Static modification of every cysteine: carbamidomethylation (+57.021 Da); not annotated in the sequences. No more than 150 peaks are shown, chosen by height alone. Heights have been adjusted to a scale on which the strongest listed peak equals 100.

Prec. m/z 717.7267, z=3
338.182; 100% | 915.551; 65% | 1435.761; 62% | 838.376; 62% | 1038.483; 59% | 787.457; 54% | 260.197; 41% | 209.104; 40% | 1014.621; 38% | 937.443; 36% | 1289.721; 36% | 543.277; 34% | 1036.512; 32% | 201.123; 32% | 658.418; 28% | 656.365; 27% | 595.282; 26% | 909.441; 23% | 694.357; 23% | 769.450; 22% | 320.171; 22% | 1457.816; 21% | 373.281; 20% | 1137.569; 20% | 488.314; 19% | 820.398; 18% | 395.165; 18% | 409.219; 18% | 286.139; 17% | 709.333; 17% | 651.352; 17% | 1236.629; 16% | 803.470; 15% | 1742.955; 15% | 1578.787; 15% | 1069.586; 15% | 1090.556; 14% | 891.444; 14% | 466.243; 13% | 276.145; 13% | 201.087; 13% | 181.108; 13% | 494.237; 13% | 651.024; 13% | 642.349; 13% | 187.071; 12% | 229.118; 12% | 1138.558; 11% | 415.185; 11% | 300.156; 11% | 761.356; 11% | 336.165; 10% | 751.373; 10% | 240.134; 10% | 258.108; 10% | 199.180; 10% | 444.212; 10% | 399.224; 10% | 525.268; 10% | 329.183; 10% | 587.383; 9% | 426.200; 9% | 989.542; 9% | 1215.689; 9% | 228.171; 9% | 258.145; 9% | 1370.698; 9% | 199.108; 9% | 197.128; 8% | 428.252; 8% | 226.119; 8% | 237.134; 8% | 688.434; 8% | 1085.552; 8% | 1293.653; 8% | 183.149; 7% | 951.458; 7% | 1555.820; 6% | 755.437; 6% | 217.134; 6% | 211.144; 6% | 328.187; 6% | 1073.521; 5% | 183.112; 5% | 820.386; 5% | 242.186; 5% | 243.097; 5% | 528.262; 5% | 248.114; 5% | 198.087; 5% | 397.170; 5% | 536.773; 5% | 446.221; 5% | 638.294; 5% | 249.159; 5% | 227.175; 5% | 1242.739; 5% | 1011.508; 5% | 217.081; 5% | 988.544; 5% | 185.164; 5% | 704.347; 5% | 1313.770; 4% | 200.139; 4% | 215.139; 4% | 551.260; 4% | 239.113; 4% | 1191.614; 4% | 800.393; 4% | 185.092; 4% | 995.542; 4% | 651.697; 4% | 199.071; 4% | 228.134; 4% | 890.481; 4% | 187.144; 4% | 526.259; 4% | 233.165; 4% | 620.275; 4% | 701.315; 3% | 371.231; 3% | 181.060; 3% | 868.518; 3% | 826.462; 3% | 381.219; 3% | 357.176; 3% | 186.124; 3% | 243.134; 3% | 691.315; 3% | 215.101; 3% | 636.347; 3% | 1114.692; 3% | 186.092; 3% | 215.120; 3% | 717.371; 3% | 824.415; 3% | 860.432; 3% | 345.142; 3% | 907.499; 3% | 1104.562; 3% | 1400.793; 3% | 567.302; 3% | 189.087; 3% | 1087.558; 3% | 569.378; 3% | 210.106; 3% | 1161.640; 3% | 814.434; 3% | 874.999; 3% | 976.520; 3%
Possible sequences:
  TVHAGEVGSAEVVKEAVDILK 99%
Calculated monoisotopic mass: 2150.1583 Da | Precursor mass error: -0.0 ppm | Matched intensity: 56% | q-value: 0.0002 | From protein: Adenosine deaminase (ADA, P00813) | Protein positions: 212-232 | Species: Homo sapiens | Residues the ladder does not order: T1-V2, L20-K21
Peak labels: 338.182 b3 | 915.551 y8 | 1038.483 b11 | 787.457 y7 | 260.197 y2 | 209.104 HA internal | 1014.621 y9 | 201.123 b2 | 658.418 y6 | 595.282 b6 | 909.441 b10 | 694.357 b7 | 769.450 y7-18 | 320.171 b3-18 | 1457.816 y14 | 373.281 y3 | 1137.569 b12 | 488.314 y4 | 820.398 b9-18 | 395.165 HAGE internal | 409.219 b4 | 286.139 GEV internal | 1236.629 b13 | 1742.955 y17 | 891.444 b10-18 | 466.243 b5 | 201.087 AE internal | 181.108 HA-28 internal | 651.024 y19^3+ | 187.071 GE internal | 229.118 EV internal | 415.185 EAVD internal | 300.156 AEV internal | 751.373 b8 | 240.134 KE-18 internal | 258.108 AGE internal | 199.180 IL-28 internal | 399.224 AEVV internal | 329.183 KEA internal | 587.383 y5 | 228.171 VK internal | 258.145 KE internal | 428.252 VKEA internal | 237.134 VH internal | 328.187 EVV internal | 183.112 b2-18 | 242.186 y2-18 | 446.221 b10-18^2+ | 227.175 IL internal | 1242.739 y11 | 1313.770 y12 | 187.144 y3^2+ | 357.176 AGEV internal | 215.101 VD internal | 345.142 GSAE internal | 907.499 y18^2+ | 1400.793 y13 | 210.106 HA internal iso1

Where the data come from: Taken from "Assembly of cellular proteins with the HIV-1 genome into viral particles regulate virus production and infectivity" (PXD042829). Derived from Homo sapiens. Recorded for this sample: strain: SupT1; material: Flag immunoprecipitate from cell lysate. Enzyme: trypsin. The measurements were made on Q Exactive. Multiply charged fragments may be listed at their singly charged m/z, since the data were charge-deconvoluted.